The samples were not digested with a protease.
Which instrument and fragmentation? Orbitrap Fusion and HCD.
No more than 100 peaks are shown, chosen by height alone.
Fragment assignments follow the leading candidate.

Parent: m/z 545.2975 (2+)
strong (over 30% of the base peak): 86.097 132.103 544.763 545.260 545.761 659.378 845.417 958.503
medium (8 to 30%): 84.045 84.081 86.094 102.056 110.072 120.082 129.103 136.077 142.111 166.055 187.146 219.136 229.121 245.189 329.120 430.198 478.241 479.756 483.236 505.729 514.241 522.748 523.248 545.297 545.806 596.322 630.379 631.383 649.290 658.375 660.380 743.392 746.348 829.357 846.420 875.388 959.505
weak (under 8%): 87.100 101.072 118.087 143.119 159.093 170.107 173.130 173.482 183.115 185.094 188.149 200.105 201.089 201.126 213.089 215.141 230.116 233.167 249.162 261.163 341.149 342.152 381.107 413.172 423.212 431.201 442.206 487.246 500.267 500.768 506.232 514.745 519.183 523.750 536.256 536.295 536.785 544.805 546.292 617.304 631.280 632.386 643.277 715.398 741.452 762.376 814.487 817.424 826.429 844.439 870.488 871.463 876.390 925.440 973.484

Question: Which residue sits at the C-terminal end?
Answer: The residue is leucine or isoleucine (L/I).

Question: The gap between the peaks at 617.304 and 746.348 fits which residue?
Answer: The step is 129.044; glutamate (E) has residue mass 129.043 and matches it.

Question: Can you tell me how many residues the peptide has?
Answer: 9 amino acid residues.

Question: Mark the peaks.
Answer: 132.103 y1+ +I; 245.189 y2+ +L; 617.304 b5+; 746.348 b6+ +E; 845.417 b7+ +V; 423.212 b7++; 958.503 b8+ +L; 479.756 b8++; 817.424 a7+; 536.295 prec-H2O++; 536.785 prec-NH3++; 519.183 internal-MEEE; 84.045 immonium E-H2O; 84.081 immonium K-NH3; 86.097 immonium L/I; 102.056 immonium E; 87.100 immonium L/I isotope; 846.420 b7+ isotope; 959.505 b8+ isotope

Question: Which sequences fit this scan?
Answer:
1) KVMEEEVLI (prob. 0.95)

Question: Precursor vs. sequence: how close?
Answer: With a calculated m/z of 545.2967, the error comes to +1.6 ppm.